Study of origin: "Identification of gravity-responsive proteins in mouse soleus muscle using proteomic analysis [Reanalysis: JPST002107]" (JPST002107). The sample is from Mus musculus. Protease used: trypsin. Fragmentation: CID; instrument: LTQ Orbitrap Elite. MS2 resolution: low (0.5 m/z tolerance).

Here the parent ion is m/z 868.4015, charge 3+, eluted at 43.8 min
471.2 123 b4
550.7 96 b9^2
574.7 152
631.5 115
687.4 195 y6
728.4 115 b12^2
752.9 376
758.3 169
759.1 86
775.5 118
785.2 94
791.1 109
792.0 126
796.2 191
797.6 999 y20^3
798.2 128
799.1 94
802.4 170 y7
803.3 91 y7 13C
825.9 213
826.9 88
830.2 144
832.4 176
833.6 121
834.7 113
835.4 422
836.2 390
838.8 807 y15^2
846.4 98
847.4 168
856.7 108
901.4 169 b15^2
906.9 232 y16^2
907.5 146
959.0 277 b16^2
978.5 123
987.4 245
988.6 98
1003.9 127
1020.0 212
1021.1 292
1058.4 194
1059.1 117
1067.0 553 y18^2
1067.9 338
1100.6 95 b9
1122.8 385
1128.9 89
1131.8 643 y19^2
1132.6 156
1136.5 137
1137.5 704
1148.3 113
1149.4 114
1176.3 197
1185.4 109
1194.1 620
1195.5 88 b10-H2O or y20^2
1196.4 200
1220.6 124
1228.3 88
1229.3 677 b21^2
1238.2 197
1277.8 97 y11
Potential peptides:
* VNKEC[+57.0215]C[+57.0215]HGDLLEC[+57.0215]ADDRAELAK [0.90]
Mods: carbamidomethylation on C5, carbamidomethylation on C6 and carbamidomethylation on C13
Elemental formula: C104H171N33O39S3
Theoretical neutral mass: 2602.1574 Da
Matched intensity: 38%
Bond coverage: 11 of 21